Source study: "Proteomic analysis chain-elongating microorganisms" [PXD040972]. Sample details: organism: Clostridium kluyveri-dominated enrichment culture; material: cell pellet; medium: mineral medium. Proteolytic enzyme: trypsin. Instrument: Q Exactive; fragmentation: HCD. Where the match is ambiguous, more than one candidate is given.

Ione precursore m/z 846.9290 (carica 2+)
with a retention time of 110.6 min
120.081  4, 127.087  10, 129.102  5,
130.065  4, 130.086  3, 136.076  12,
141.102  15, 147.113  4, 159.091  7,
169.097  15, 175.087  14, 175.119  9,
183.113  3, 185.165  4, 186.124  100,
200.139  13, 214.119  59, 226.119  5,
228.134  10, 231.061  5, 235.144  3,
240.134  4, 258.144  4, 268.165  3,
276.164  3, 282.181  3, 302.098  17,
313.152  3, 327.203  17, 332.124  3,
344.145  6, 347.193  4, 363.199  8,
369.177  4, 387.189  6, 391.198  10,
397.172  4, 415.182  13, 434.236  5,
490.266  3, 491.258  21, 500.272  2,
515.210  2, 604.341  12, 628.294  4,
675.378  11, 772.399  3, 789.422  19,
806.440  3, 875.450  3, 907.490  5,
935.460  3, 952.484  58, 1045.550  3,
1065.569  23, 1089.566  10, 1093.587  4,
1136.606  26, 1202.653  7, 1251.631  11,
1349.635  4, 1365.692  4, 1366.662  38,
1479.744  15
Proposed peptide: NVIN[+0.9840]DAIYNALGASTR
Conf.: 0.99
PTMs: deamidation on N4
Calculated mass: 1691.8479 Da
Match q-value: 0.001
Neutral mass: 1691.843 Da
Annotated peaks: [(136.076, "imm Y"), (175.119, "y1"), (186.124, "a2"), (214.119, "b2"), (231.061, "N[+0.9840]D internal"), (276.164, "y2"), (302.098, "N[+0.9840]DA internal"), (327.203, "b3"), (344.145, "IN[+0.9840]D internal"), (363.199, "y3"), (391.198, "IYN internal"), (415.182, "IN[+0.9840]DA internal"), (434.236, "y4"), (491.258, "y5"), (604.341, "y6"), (628.294, "b6"), (675.378, "y7"), (772.399, "y8-17"), (789.422, "y8"), (935.460, "y9-17"), (952.484, "y9"), (1065.569, "y10"), (1136.606, "y11"), (1251.631, "y12"), (1349.635, "y13-17"), (1366.662, "y13"), (1479.744, "y14")]